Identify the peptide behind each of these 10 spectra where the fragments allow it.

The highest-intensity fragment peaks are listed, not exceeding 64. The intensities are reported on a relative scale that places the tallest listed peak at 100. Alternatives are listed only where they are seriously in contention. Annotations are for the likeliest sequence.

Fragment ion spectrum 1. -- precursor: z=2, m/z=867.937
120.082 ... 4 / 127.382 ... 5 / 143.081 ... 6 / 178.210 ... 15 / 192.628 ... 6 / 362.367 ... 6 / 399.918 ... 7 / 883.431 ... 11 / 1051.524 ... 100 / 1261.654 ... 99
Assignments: 883.431 y9 | 1051.524 y11 | 1261.654 y13 | 143.081 b2
Likeliest peptide: AAETTPLPAPDAEAGAPR
Conf.: 0.60
Alternative assignments: none of these, 0.40

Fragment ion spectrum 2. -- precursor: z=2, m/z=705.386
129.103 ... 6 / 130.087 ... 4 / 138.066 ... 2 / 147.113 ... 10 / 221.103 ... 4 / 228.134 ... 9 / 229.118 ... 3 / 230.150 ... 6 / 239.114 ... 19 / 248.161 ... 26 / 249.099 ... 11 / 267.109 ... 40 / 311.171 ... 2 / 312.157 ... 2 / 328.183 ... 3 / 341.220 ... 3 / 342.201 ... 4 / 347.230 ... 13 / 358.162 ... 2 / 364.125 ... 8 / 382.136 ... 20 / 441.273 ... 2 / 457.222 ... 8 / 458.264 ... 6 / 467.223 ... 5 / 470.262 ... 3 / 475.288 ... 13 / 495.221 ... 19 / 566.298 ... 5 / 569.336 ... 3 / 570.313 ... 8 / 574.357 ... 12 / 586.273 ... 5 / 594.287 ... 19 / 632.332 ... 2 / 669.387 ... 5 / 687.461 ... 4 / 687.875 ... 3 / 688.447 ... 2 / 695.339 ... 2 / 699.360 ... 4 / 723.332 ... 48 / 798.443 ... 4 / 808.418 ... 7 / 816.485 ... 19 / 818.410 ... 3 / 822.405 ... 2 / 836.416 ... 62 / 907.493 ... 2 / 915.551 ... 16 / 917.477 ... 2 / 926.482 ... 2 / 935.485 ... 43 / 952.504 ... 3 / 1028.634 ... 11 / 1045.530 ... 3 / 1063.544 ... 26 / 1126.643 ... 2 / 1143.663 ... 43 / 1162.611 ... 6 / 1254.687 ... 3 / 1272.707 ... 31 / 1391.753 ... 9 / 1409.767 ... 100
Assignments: 147.113 y1 | 248.161 y2 | 347.230 y3 | 475.288 y4 | 574.357 y5 | 816.485 y7 | 915.551 y8 | 1028.634 y9 | 1143.663 y10 | 1272.707 y11 | 267.109 b2 | 382.136 b3 | 495.221 b4 | 594.287 b5 | 723.332 b6 | 836.416 b7 | 935.485 b8 | 1063.544 b9 | 1162.611 b10 | 632.332 b11 2+ | 129.103 y1-H2O | 130.087 y1-NH3 | 230.150 y2-H2O | 458.264 y4-NH3 | 1126.643 y10-NH3 | 1254.687 y11-H2O | 249.099 b2-H2O | 364.125 b3-H2O | 818.410 b7-H2O | 917.477 b8-H2O | 1045.530 b9-H2O | 239.114 a2 | 467.223 a4 | 566.298 a5 | 695.339 a6 | 808.418 a7 | 907.493 a8 | 1409.767 prec | 228.134 int. VQ | 229.118 int. DL | 341.220 int. IVQ | 342.201 int. LVE | 358.162 int. EDL | 441.273 int. VEIV | 470.262 int. EIVQ
Likeliest peptide: HEDLVEIVQVTK
Conf.: 0.99
Matched intensity: 91%; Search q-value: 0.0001

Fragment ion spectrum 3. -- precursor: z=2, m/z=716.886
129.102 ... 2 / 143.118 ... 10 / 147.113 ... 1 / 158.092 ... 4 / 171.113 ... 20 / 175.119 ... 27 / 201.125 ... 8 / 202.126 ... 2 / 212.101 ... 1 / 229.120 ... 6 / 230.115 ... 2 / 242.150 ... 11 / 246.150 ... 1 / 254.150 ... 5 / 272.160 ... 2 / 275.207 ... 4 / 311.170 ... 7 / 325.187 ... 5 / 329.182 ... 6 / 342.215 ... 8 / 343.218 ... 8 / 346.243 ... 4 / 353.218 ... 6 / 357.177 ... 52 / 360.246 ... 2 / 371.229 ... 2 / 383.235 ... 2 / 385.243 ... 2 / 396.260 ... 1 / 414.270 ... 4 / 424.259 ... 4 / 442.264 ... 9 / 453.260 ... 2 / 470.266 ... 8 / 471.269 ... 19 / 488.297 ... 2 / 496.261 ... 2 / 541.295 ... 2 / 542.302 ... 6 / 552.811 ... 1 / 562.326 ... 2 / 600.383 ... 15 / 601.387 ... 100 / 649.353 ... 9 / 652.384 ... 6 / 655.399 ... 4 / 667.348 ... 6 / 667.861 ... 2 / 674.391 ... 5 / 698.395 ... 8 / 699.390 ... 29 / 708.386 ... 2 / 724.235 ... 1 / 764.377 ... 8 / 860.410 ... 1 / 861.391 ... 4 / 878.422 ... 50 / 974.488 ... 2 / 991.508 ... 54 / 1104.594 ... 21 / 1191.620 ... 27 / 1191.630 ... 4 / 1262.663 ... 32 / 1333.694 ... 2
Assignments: 147.113 y1 | 275.207 y2 | 346.243 y3 | 562.326 y5 | 649.353 y6 | 764.377 y7 | 878.422 y8 | 991.508 y9 | 496.261 y9 2+ | 1104.594 y10 | 1191.620 y11 | 1262.663 y12 | 1333.694 y13 | 667.348 y13 2+ | 171.113 b2 | 242.150 b3 | 329.182 b4 | 442.264 b5 | 129.102 y1-H2O | 860.410 y8-H2O | 861.391 y8-NH3 | 974.488 y9-NH3 | 311.170 b4-H2O | 424.259 b5-H2O | 143.118 a2 | 414.270 a5 | 201.125 int. SL | 212.101 int. AAS-H2O | 230.115 int. AAS | 254.150 int. ASL-H2O | 272.160 int. ASL | 385.243 int. ASLI | 202.126 int. SL isotope
Likeliest peptide: VAASLINDSSEAKK
Conf.: 0.99
Matched intensity: 49%; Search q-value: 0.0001

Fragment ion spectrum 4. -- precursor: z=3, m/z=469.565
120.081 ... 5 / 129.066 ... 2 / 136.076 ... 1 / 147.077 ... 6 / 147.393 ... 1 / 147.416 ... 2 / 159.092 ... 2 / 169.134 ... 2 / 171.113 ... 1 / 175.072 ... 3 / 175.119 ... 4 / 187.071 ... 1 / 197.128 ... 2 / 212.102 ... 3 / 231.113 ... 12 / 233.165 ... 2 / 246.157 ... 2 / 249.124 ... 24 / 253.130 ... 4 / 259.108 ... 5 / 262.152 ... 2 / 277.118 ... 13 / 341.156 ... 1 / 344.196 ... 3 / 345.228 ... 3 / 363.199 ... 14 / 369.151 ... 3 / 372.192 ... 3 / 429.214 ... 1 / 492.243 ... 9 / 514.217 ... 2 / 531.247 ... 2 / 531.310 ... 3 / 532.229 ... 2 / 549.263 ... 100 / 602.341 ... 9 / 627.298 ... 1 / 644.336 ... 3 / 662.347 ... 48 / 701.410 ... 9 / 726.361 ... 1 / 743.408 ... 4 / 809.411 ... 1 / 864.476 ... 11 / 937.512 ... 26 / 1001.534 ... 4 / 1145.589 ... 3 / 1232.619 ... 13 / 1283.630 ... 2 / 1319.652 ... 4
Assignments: 175.119 y1 | 246.157 y2 | 345.228 y3 | 531.310 y4 | 602.341 y5 | 701.410 y6 | 864.476 y7 | 1001.534 y8 | 1145.589 y10 | 1232.619 y11 | 1319.652 y12 | 175.072 b2 | 147.077 a2 | 369.151 int. SSGH | 136.076 imm Y | 159.092 imm W
Likeliest peptide: SSSSGHYVAWVAR
Conf.: 0.99
Matched intensity: 21%; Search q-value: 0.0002

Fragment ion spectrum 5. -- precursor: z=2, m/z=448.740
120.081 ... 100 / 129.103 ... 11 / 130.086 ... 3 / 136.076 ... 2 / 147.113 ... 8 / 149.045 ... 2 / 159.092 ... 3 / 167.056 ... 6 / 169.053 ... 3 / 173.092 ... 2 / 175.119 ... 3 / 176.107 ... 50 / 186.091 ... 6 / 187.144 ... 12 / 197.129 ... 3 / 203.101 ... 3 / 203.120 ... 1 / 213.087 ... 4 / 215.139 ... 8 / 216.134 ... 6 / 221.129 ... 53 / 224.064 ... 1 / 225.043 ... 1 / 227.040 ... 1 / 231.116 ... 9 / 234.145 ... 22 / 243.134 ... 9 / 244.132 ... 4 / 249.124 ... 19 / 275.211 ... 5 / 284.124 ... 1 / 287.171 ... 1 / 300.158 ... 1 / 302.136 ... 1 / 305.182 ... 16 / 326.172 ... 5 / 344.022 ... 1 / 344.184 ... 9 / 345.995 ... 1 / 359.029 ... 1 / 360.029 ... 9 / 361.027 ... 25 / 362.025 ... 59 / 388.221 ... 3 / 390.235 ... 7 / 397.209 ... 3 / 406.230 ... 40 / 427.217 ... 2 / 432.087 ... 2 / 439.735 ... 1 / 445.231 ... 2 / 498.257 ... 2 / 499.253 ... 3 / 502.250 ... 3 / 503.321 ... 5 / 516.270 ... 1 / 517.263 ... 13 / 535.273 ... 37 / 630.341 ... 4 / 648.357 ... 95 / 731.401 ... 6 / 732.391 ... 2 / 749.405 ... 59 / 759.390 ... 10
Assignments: 147.113 y1 | 234.145 y2 | 305.182 y3 | 406.230 y4 | 535.273 y5 | 648.357 y6 | 749.405 y7 | 249.124 b2 | 129.103 y1-H2O | 130.086 y1-NH3 | 216.134 y2-H2O | 287.171 y3-H2O | 388.221 y4-H2O | 517.263 y5-H2O | 630.341 y6-H2O | 731.401 y7-H2O | 231.116 b2-H2O | 221.129 a2 | 439.735 prec-H2O 2+ | 173.092 int. TA | 187.144 int. TL-CO | 197.129 int. TL-H2O | 215.139 int. TL | 243.134 int. LE | 284.124 int. ETA-H2O | 302.136 int. ETA | 326.172 int. TLE-H2O | 344.184 int. TLE | 445.231 int. TLET | 120.081 imm F
Likeliest peptide: FTLETASK
Conf.: 0.99
Matched intensity: 70%; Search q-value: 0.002

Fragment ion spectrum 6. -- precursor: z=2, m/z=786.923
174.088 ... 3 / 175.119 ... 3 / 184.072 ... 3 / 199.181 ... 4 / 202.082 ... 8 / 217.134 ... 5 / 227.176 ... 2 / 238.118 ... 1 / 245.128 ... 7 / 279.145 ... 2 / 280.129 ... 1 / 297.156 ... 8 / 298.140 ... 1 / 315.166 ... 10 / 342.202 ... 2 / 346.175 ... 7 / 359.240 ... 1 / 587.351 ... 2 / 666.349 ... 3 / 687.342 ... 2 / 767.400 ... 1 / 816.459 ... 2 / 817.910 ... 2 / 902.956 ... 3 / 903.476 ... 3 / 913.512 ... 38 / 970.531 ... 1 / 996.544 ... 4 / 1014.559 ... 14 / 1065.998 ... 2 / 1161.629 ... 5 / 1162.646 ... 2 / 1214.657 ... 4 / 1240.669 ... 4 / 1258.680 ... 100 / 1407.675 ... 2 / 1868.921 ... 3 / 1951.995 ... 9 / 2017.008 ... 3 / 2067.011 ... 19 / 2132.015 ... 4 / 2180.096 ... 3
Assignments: 175.119 y1 | 359.240 y3 | 587.351 y5 | 816.459 y7 | 913.512 y8 | 1014.559 y9 | 1161.629 y10 | 1258.680 y11 | 202.082 b2 | 315.166 b3 | 996.544 y9-H2O | 1240.669 y11-H2O | 184.072 b2-H2O | 297.156 b3-H2O | 298.140 b3-NH3 | 174.088 a2 | 217.134 int. PF-CO | 245.128 int. PF | 346.175 int. PFT
Likeliest peptide: NSIPFTPTQVEAIR
Conf.: 0.99
Matched intensity: 74%; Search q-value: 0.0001

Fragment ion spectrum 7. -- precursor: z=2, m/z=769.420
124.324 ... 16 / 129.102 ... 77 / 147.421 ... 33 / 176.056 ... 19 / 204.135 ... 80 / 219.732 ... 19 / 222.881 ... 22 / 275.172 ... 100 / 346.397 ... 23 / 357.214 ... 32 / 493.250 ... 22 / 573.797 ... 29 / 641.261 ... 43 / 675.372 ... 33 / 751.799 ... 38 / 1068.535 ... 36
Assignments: 204.135 y2 | 275.172 y3 | 675.372 y7 | 1068.535 y11 | 357.214 b3 | 129.102 y1-H2O | 573.797 b11-H2O 2+
Likeliest peptide: KLDLANAHVDSVAGK
Conf.: 0.90
Matched intensity: 62%; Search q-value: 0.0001

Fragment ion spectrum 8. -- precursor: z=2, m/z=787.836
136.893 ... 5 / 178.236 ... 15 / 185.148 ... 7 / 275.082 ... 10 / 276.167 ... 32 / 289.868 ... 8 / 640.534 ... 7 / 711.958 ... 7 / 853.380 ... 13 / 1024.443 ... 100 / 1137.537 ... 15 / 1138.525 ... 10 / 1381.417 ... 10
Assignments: 276.167 y2 | 853.380 y7 | 1024.443 y9 | 1137.537 y10 | 275.082 int. GGC[+57.0215]
Likeliest peptide: YGGC[+57.0215]LGNSNNFDTR
Conf.: 0.90
Matched intensity: 71%; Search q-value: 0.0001

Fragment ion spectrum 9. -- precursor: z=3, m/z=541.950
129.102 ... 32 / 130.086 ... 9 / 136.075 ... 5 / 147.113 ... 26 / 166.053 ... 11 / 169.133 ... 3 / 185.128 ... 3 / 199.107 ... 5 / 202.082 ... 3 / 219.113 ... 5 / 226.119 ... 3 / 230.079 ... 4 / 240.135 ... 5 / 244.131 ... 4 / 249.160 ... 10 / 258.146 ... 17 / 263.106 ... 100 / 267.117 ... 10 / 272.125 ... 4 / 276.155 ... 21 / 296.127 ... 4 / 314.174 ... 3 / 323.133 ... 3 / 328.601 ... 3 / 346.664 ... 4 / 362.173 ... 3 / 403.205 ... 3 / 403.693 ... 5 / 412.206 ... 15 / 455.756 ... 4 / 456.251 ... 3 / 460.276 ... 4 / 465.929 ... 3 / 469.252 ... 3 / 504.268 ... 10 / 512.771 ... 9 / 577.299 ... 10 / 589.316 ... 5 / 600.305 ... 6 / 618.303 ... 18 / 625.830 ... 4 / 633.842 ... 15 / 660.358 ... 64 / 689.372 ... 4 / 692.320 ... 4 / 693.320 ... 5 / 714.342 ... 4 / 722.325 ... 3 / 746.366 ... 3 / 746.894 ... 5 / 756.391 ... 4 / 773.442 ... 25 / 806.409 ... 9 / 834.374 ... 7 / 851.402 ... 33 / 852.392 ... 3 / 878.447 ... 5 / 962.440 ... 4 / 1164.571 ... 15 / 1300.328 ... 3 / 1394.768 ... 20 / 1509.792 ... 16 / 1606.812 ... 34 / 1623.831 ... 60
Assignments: 147.113 y1 | 276.155 y2 | 460.276 y4 | 589.316 y5 | 660.358 y6 | 773.442 y7 | 455.756 y8 2+ | 512.771 y9 2+ | 577.299 y10 2+ | 633.842 y11 2+ | 1394.768 y12 | 1509.792 y13 | 230.079 b2 | 600.305 b5 | 714.342 b6 | 851.402 b7 | 1164.571 b10 | 618.303 b11 2+ | 129.102 y1-H2O | 130.086 y1-NH3 | 258.146 y2-H2O | 504.268 y9-NH3 2+ | 689.372 y12-NH3 2+ | 746.894 y13-NH3 2+ | 834.374 b7-NH3 | 202.082 a2 | 1623.831 prec | 185.128 int. LA | 244.131 int. DK | 272.125 int. AEA | 314.174 int. LAE
Likeliest peptide: NDKLENHLAEAIEK
Conf.: 0.99
Matched intensity: 62%; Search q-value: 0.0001

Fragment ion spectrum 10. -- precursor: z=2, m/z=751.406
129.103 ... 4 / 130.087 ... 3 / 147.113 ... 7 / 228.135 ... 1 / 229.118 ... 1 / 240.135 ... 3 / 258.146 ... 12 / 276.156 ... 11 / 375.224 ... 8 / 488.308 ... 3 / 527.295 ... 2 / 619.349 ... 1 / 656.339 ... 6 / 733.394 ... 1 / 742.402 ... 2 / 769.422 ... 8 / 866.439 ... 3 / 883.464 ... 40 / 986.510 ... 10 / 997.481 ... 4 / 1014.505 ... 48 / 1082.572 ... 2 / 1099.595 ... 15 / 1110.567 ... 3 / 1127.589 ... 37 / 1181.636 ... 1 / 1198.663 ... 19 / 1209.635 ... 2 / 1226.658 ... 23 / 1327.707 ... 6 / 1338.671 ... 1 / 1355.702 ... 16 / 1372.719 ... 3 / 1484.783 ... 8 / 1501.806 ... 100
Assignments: 147.113 y1 | 276.156 y2 | 375.224 y3 | 488.308 y4 | 619.349 y5 | 733.394 y6 | 527.295 b4 | 656.339 b5 | 769.422 b6 | 883.464 b7 | 1014.505 b8 | 1127.589 b9 | 1226.658 b10 | 1355.702 b11 | 129.103 y1-H2O | 130.087 y1-NH3 | 258.146 y2-H2O | 866.439 b7-NH3 | 997.481 b8-NH3 | 1110.567 b9-NH3 | 1209.635 b10-NH3 | 1338.671 b11-NH3 | 986.510 a8 | 1099.595 a9 | 1198.663 a10 | 1327.707 a11 | 742.402 prec-H2O 2+ | 1501.806 prec | 228.135 int. LN | 229.118 int. VE
Likeliest peptide: RLQEELNMLVEK
Conf.: 0.99
Matched intensity: 96%; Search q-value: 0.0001

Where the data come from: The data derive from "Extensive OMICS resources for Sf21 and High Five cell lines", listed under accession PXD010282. The study's record names Spodoptera frugiperda and Trichoplusia ni. Protease used: trypsin. Fragment m/z values are singly charged equivalents where a charge could be assigned, and as recorded otherwise.